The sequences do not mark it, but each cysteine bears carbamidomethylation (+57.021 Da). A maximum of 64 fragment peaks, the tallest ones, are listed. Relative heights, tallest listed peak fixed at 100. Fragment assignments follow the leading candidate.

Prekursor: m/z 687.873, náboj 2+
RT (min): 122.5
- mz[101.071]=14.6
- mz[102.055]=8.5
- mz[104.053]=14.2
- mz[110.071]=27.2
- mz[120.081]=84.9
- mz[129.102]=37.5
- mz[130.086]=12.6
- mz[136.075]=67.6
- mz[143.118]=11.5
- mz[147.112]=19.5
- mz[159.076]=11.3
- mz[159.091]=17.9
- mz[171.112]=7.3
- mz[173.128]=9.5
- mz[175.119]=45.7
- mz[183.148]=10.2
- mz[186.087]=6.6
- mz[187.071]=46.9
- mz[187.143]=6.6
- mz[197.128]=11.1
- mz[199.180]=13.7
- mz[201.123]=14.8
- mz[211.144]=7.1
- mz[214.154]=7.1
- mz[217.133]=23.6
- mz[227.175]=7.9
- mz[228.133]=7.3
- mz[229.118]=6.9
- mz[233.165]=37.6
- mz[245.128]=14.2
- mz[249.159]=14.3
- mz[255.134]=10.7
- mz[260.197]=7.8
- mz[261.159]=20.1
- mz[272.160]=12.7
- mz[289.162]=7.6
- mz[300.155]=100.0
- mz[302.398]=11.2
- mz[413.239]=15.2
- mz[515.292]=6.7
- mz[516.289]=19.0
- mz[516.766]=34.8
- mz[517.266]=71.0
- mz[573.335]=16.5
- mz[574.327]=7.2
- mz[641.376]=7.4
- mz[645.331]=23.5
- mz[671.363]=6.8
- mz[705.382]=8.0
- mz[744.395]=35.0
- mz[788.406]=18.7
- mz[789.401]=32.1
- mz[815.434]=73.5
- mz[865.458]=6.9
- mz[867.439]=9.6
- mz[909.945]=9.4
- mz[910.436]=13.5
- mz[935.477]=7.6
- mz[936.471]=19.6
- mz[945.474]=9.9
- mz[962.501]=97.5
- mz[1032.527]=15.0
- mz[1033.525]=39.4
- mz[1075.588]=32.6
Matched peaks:
  102.055 imm. E
  120.081 imm. F
  143.118 int. AV-CO
  159.076 a2
  171.112 int. AV
  175.119 y1
  187.071 b2
  199.180 int. LL-CO
  201.123 int. VE-CO
  227.175 int. LL
  228.133 int. NL
  229.118 int. VE
  233.165 int. LF-CO
  261.159 int. LF
  272.160 a3
  289.162 y2
  300.155 b3
  413.239 b4
  516.289 y4
  645.331 y5
  744.395 y6
  815.434 y7
  945.474 y8-NH3
  962.501 y8
  1075.588 y9
Proposed sequence: DALLFAVENLNR (prob. 0.99)
Monoisotopic mass: 1373.7303 Da | Cleavages seen: 9 of 11 | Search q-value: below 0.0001

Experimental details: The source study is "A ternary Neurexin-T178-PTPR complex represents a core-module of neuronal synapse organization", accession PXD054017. The study covers Mus musculus and Rattus norvegicus. Recorded for this sample: material: brain membrane fraction; treatment: none (input membranes); method: Q Exactive HF-X, HCD top25. Enzyme used for proteolysis: trypsin. MS/MS fragmentation: HCD.